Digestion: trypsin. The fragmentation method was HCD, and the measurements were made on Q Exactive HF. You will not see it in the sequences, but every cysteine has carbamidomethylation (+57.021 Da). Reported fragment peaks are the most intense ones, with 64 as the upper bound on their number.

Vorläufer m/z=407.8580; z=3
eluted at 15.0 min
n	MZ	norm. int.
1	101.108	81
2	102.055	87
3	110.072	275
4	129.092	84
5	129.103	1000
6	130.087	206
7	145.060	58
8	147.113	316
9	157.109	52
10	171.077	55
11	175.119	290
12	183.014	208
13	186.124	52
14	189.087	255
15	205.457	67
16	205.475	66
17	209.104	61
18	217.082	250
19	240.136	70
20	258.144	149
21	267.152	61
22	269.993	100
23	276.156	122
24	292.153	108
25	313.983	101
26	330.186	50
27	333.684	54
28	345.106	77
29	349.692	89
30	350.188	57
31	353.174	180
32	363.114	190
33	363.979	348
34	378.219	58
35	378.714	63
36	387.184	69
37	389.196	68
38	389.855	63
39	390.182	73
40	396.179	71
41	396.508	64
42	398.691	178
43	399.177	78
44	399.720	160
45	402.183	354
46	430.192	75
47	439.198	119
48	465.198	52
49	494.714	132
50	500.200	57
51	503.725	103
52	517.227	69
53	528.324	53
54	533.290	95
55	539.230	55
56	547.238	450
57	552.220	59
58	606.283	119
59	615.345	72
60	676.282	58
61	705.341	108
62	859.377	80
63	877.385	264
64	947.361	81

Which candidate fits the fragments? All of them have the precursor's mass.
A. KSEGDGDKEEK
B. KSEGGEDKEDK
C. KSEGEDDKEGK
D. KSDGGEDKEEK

Answer: A
Number of matched b and y ions: 11 for A, 5 for B, 5 for C and 6 for D.

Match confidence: 0.99
What each peak is:
* 101.108 = a(1)
* 102.055 = Imm-E
* 129.103 = y(1)-H2O
* 130.087 = y(1)-NH3
* 147.113 = y(1)
* 258.144 = y(2)-H2O
* 267.152 = y(4)²⁺
* 276.156 = y(2)
* 345.106 = internal GDGD
* 353.174 = y(6)²⁺
* 387.184 = y(3)-H2O
* 402.183 = precursor-NH3³⁺
* 430.192 = y(8)-H2O²⁺
* 439.198 = y(8)²⁺
* 465.198 = b(9)-NH3²⁺
* 494.714 = y(9)-H2O²⁺
* 500.200 = b(5)-NH3
* 503.725 = y(9)²⁺
* 517.227 = b(5)
* 533.290 = y(4)
* 547.238 = y(10)²⁺
* 705.341 = y(6)
* 859.377 = y(8)-H2O
* 877.385 = y(8)